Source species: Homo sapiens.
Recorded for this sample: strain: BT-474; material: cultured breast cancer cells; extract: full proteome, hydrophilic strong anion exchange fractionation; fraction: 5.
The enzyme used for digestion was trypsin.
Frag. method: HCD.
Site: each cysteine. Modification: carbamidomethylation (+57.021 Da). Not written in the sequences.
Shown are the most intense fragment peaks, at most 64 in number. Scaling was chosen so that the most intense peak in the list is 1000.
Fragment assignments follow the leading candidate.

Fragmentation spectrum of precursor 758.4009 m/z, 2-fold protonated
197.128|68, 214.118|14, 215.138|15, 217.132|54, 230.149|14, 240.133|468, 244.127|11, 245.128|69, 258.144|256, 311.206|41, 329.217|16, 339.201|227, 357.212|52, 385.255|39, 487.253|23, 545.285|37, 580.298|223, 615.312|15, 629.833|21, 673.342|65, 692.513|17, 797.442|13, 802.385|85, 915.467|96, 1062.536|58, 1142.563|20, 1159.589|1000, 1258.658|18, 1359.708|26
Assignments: 385.255 y3 +PIR | 545.285 y4 +C | 673.342 y5 +Q | 802.385 y6 +E | 915.467 y7 +L | 1062.536 y8 +F | 1159.589 y9 +P | 580.298 y9++ | 1258.658 y10 +V | 629.833 y10++ | 1359.708 y11 +T | 258.144 b2 +(carb)-IT | 357.212 b3 +V | 1142.563 y9-NH3 | 240.133 b2-H2O | 339.201 b3-H2O | 230.149 a2 | 329.217 a3 | 197.128 VP internal | 217.132 PF-CO internal | 245.128 PF internal | 487.253 PFLE internal | 615.312 PFLEQ internal
Best match: (carb)-ITVPFLEQCPIR (99%)
Modifications: carbamylation on the N-terminus
Chemical formula: C68H110N18O19S
Bonds covered: 9 of 11
Organism: Homo sapiens
Residues the ladder does not order: P10-R12